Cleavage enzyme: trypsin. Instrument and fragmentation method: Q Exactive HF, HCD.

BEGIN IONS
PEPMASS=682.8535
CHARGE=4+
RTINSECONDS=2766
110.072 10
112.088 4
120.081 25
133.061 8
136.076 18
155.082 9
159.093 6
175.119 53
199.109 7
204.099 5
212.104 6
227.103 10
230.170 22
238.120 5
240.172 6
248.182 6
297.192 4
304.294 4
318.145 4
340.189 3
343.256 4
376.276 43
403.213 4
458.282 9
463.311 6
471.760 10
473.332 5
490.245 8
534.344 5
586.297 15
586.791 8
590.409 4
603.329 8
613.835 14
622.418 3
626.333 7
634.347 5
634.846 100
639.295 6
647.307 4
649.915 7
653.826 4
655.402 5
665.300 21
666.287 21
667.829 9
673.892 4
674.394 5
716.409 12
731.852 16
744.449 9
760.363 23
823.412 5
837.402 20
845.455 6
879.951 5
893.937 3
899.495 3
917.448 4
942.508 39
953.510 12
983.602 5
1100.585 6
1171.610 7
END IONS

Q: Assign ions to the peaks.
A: y1 at 175.119 | y3 at 403.213 | y4 at 490.245 | y5 at 603.329 | y6 at 716.409 | y7 at 845.455 | y8 at 942.508 | y8^2 at 471.760 | b8^2 at 586.297 | b9^2 at 667.829 | b10^2 at 731.852 | b11^2 at 760.363 | b13^2 at 837.402 | b14^2 at 893.937 | GPG internal at 212.104 | IPE internal at 340.189 | imm. R-NH3 at 112.088 | imm. Y at 136.076 | cleaved tag at 230.170

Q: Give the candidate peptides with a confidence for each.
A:
#1 [+229.1629]-EREEETPAYQGPGIPELLSPMR [99%]

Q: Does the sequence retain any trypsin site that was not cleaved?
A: The number of missed sites is 1: after R2.

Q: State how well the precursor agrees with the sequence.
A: The m/z should be 682.8508 in theory, so the error is +4.0 ppm.

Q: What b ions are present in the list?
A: b8, b9, b10, b11, b13 and b14.